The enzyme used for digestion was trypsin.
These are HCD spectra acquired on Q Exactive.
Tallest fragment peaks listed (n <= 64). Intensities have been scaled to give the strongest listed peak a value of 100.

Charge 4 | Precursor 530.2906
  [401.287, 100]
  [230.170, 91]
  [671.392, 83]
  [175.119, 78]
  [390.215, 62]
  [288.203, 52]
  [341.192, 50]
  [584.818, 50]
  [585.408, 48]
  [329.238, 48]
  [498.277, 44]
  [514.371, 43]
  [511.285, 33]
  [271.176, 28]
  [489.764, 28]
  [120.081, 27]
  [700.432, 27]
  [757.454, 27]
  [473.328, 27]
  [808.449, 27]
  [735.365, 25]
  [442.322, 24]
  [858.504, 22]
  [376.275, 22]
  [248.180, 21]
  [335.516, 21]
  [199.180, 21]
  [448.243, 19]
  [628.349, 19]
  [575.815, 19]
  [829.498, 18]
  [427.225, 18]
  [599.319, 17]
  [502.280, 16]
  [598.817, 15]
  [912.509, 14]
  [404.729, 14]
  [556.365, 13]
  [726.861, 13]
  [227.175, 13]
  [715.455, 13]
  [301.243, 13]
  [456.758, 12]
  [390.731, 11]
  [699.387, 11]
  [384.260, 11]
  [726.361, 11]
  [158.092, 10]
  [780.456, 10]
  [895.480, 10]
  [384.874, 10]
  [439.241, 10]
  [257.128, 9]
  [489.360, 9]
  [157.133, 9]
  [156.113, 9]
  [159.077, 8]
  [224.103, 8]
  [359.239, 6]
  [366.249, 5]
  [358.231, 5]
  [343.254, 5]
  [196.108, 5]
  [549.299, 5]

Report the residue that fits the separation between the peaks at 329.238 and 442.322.
Gap: 113.084 | Match: leucine or isoleucine (L/I) | Residue mass: 113.084

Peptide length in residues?
17 residues.

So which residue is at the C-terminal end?
Arginine [R].

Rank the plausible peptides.
(tmt)-VLNDHSM(ox)AFTGDALLIR (prob. 0.90)

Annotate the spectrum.
m/z 120.081: imm. F
m/z 158.092: y1-NH3
m/z 159.077: TG internal
m/z 175.119: y1
m/z 199.180: LL-CO internal
m/z 227.175: LL internal
m/z 230.170: cleaved tag
m/z 271.176: y2-NH3
m/z 288.203: y2
m/z 301.243: a1
m/z 329.238: b1
m/z 384.260: y3-NH3
m/z 401.287: y3
m/z 404.729: b5++
m/z 439.241: b6-H2O++
m/z 442.322: b2
m/z 448.243: b6++
m/z 514.371: y4
m/z 556.365: b3
m/z 585.408: y5
m/z 671.392: b4
m/z 700.432: y6
m/z 757.454: y7
m/z 780.456: a5
m/z 808.449: b5
m/z 858.504: y8
m/z 895.480: b6